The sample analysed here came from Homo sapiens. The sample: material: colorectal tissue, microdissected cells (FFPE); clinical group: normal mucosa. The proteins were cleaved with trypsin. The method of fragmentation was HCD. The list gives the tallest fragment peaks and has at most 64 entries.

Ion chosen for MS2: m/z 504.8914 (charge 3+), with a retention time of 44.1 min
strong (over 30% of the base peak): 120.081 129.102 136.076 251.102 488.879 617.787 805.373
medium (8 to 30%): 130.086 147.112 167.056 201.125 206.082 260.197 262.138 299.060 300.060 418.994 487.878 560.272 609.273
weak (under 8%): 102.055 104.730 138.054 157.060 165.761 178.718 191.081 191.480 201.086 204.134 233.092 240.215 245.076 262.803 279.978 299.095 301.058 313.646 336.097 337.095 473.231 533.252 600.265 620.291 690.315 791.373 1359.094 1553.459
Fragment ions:
y1 +K 147.11
y2 +D 262.14
y5 +SRD 620.29
y7 +NA 805.37
y10^2 +SNL 560.27
y11^2 +D 617.79
y1-H2O 129.10
y1-NH3 130.09
y11-NH3^2 609.27
y12-H2O^2 690.32
a2 251.10
immonium Y 136.08
First choice: DYDSNLNASRDDK [firm]
Mods: none | Monoisotopic mass: 1511.6488 Da | Precursor mass error: +2.3 ppm | Backbone bonds with an ion: 6 of 12 | Source protein: Inositol 1,4,5-trisphosphate-gated calcium channel ITPR3 (ITPR3, Q14573) | Protein positions: 814-826 | Observed mass: 1511.652 Da